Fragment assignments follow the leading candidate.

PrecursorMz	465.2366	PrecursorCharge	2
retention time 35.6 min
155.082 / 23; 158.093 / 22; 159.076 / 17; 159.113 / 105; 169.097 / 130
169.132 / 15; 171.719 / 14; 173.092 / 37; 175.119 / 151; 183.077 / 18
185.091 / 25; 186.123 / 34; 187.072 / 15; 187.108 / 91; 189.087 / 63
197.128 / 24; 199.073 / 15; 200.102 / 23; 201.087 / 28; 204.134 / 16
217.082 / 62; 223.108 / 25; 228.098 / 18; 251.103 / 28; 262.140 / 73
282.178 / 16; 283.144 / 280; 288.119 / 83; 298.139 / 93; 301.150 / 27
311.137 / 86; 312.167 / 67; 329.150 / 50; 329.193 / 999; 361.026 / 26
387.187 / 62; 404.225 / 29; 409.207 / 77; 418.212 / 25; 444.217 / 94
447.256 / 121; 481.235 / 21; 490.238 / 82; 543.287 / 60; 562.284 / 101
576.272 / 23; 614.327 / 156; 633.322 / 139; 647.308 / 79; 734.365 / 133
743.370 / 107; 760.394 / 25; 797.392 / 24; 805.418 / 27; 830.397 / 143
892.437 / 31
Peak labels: 175.12 y1 +R, 329.19 y3 +PG, 444.22 y4 +D, 543.29 y5 +V, 614.33 y6 +A, 743.37 y7 +E, 830.40 y8 +S, 187.11 b2 +VS, 387.19 b4 +EA, 158.09 y1-NH3, 312.17 y3-NH3, 169.10 b2-H2O, 298.14 b3-H2O, 159.11 a2, 155.08 int PG, 173.09 int EA-CO, 183.08 int EA-H2O, 189.09 int SE-CO, 199.07 int SE-H2O, 201.09 int EA, 217.08 int SE, 288.12 int SEA
Top hit: VSEAVDPGR
Probability correct: 0.99
Molecular formula: C38H64N12O15; Error: -3.0 ppm; Bond coverage: 7 of 8; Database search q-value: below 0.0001; Protein match: Corrinoid adenosyltransferase (cobO, Q5LX46); Measured neutral mass: 928.459 Da

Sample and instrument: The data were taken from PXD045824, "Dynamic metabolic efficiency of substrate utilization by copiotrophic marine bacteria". Species listed for the study: Alteromonas macleodii and Ruegeria pomeroyi DSS-3. The sample: strain: DSS-3; material: cells; medium: acetate. Protein cleavage by trypsin. The mass spectrometer used for acquisition was Orbitrap Fusion.